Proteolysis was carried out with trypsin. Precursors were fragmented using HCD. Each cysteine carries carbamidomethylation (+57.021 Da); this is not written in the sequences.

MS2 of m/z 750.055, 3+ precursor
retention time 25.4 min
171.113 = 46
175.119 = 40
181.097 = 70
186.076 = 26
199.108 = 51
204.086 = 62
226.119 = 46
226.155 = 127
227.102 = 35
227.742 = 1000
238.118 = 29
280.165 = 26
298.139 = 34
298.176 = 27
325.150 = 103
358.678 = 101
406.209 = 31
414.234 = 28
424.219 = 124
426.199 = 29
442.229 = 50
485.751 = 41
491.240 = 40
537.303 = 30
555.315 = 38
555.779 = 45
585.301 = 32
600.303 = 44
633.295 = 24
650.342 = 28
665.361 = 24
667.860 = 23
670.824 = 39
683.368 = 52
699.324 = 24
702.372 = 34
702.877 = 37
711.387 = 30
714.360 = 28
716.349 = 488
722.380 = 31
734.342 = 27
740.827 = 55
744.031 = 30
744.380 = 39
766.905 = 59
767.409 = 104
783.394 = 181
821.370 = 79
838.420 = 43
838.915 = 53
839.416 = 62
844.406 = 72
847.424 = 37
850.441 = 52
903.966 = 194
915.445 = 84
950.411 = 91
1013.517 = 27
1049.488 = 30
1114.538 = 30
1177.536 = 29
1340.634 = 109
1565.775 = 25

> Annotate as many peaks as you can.
y1 +R = 175.12, y4 +MQG = 491.24, y6 +PQ = 716.35, y6 2+ = 358.68, y7 +Q = 844.41, y8 +A = 915.45, y10 +AQ = 1114.54, y12 +PE = 1340.63, y12 2+ = 670.82, y14 +PK = 1565.78, y14 2+ = 783.39, y15 2+ +Q = 847.42, y16 2+ +L = 903.97, b5 = 442.23, b6 +L = 555.32, b7 +Q = 683.37, b14 2+ = 702.88, b15 2+ +Q = 766.91, y6-NH3 = 699.32, y15-H2O 2+ = 838.42, y15-NH3 2+ = 838.92, b4-H2O = 325.15, b5-H2O = 424.22, b6-H2O = 537.30, b7-H2O = 665.36, a5 = 414.23, prec-NH3 3+ = 744.38, int(PT-CO) = 171.11, int(PT-H2O) = 181.10, int(PT) = 199.11, int(QP) = 226.12, int(PK) = 226.16, int(PE) = 227.10, int(PTV-H2O) = 280.17, int(PEA) = 298.14, int(PTV) = 298.18, int(PEAQ) = 426.20, b15 2+ isotope = 767.41, y15-NH3 2+ isotope = 839.42

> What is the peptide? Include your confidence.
{"SGPTVLQPKPEAQAQPQMQGR": 0.99}

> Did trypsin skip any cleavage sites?
Count: 0.

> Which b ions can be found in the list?
b5, b6, b7, b14 and b15.